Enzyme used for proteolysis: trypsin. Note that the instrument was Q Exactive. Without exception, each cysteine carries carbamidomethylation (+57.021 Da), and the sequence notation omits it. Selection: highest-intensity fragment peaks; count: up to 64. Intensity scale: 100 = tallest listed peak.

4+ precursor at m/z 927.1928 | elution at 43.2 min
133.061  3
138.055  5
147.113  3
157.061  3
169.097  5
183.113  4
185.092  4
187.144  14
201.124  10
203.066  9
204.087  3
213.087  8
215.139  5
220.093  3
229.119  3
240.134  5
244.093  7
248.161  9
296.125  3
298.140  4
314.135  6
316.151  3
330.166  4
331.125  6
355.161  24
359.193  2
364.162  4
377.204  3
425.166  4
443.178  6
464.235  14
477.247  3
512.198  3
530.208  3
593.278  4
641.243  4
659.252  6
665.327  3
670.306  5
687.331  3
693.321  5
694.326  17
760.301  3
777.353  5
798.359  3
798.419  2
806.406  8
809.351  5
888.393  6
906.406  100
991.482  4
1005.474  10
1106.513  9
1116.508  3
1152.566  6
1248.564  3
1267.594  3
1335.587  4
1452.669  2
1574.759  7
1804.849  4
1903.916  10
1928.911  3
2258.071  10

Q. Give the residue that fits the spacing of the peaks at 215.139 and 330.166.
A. The two peaks differ by 115.027; this matches aspartate (D), residue mass 115.027.

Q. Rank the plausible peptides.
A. TLDPEHLGQN(+0.98)GVQREEVPAADLSDQVPDTESETK
Estimated probability: 0.95

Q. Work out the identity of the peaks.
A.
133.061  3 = ?
138.055  5 = ?
147.113  3 = y1
157.061  3 = ?
169.097  5 = int. PA
183.113  4 = int. LS-H2O
185.092  4 = int. DP-CO
187.144  14 = a2
201.124  10 = int. LS
203.066  9 = int. SD
204.087  3 = ?
213.087  8 = int. DP
215.139  5 = b2
220.093  3 = ?
229.119  3 = int. LD
240.134  5 = int. PAA
244.093  7 = int. QN(+0.98)
248.161  9 = y2
296.125  3 = int. PDT-H2O
298.140  4 = int. DLS-H2O
314.135  6 = int. PDT
316.151  3 = int. DLS
330.166  4 = b3
331.125  6 = int. SDQ
355.161  24 = int. PAAD
359.193  2 = y3-H2O
364.162  4 = int. PEH
377.204  3 = y3
425.166  4 = ?
443.178  6 = int. PDTE
464.235  14 = y4
477.247  3 = int. PEHL
512.198  3 = ?
530.208  3 = int. PDTES
593.278  4 = y5
641.243  4 = ?
659.252  6 = int. PDTESE
665.327  3 = a6
670.306  5 = ?
687.331  3 = ?
693.321  5 = b6
694.326  17 = y6
760.301  3 = ?
777.353  5 = ?
798.359  3 = ?
798.419  2 = ?
806.406  8 = b7
809.351  5 = y7
888.393  6 = y8-H2O
906.406  100 = y8
991.482  4 = b9
1005.474  10 = y9
1106.513  9 = b10
1116.508  3 = y10-NH3
1152.566  6 = ?
1248.564  3 = y11
1267.594  3 = ?
1335.587  4 = y12
1452.669  2 = ?
1574.759  7 = ?
1804.849  4 = b16
1903.916  10 = b17
1928.911  3 = ?
2258.071  10 = b21

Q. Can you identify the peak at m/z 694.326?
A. m/z 694.326 is due to y6, that is, the last 6 residues (TESETK), charge 1+.